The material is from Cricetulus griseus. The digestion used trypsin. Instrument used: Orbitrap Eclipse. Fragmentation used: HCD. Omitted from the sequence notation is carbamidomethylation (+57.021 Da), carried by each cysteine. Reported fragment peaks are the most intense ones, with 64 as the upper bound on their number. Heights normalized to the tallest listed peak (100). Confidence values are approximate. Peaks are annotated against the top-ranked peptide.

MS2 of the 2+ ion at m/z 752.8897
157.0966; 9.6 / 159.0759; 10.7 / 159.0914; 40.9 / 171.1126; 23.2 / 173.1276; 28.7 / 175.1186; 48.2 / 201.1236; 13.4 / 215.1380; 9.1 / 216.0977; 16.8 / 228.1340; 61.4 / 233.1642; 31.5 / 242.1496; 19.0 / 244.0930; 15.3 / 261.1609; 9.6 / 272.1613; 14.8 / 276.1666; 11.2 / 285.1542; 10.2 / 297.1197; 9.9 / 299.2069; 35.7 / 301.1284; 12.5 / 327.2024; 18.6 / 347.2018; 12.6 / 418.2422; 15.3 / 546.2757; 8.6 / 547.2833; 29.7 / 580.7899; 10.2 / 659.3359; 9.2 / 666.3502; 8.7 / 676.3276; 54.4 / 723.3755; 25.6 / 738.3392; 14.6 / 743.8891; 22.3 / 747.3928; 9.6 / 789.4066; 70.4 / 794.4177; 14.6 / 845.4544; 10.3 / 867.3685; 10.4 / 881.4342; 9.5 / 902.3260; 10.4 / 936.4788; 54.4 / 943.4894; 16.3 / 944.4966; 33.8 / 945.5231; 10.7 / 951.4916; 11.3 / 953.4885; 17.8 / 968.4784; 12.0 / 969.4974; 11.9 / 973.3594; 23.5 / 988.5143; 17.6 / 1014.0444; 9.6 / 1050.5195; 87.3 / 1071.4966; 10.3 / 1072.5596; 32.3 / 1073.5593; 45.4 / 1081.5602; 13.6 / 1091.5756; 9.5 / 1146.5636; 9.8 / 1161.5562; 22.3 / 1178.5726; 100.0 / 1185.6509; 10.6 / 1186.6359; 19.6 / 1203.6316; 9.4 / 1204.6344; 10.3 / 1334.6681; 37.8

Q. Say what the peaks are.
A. 175.1186 -> y1 +R, 276.1666 -> y2 +T, 347.2018 -> y3 +A, 418.2422 -> y4 +A, 547.2833 -> y5 +E, 676.3276 -> y6 +E, 789.4066 -> y7 +L, 936.4788 -> y8 +F, 1050.5195 -> y9 +N, 1178.5726 -> y10 +Q, 1334.6681 -> y12 +GV, 171.1126 -> b2 +AV, 228.1340 -> b3 +G, 327.2024 -> b4 +V, 1161.5562 -> y10-NH3, 580.7899 -> y10-H2O(2+), 299.2069 -> a4, 743.8891 -> precursor-H2O(2+), 157.0966 -> int VG, 233.1642 -> int FL-CO, 261.1609 -> int FL, 285.1542 -> int GVQ

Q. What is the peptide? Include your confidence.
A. AVGVQNFLEEAATR
Chance of being right: 99%

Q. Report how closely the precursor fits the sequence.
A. Against the calculated m/z of 752.8914, the error is -2.2 ppm.

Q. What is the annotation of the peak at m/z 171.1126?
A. m/z: 171.1126 | Ion: b2 | Description: the first 2 residues (AV), charge 1+

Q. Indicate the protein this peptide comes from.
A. tRNA pseudouridine synthase (H671_2g6112, A0A061IHN9), residues 64 to 77; the same sequence is also encoded elsewhere (other genes: 3).